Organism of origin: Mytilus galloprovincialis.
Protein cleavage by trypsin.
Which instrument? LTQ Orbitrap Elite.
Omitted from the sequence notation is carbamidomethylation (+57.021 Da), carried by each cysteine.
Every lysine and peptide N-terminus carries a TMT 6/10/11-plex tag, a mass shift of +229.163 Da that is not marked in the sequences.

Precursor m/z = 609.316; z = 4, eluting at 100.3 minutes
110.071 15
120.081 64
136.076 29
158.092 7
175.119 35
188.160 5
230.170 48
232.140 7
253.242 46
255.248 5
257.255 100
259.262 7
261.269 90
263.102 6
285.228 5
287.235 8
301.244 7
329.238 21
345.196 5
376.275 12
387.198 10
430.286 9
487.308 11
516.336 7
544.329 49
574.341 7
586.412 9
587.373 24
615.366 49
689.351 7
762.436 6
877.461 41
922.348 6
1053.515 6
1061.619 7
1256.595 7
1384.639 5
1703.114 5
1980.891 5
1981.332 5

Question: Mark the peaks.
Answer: 120.081 Imm-F, 544.329 b4, 615.366 b5, 230.170 whole tag, 877.461 b7, 175.119 y1, 136.076 Imm-Y, 587.373 a5, 329.238 b1, 487.308 b3, 387.198 y3, 430.286 b2, 301.244 a1, 689.351 y9-NH3²⁺, 516.336 a4, 1256.595 b10, 158.092 y1-NH3, 762.436 b6, 263.102 int(FD), 1053.515 y16²⁺

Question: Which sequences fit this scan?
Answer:
* VTGGAFDYTDDRYKPDR (99%)

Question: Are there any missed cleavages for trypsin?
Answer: It contains 1, located after R12.

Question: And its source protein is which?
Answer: Uncharacterized protein (MGAL_10B059745, A0A8B6DMI2), residues 43 to 59.

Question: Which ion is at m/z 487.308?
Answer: The m/z 487.308 peak is b3, meaning the first 3 residues (VTG), charge 1+.

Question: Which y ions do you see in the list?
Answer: y1, y3 and y16.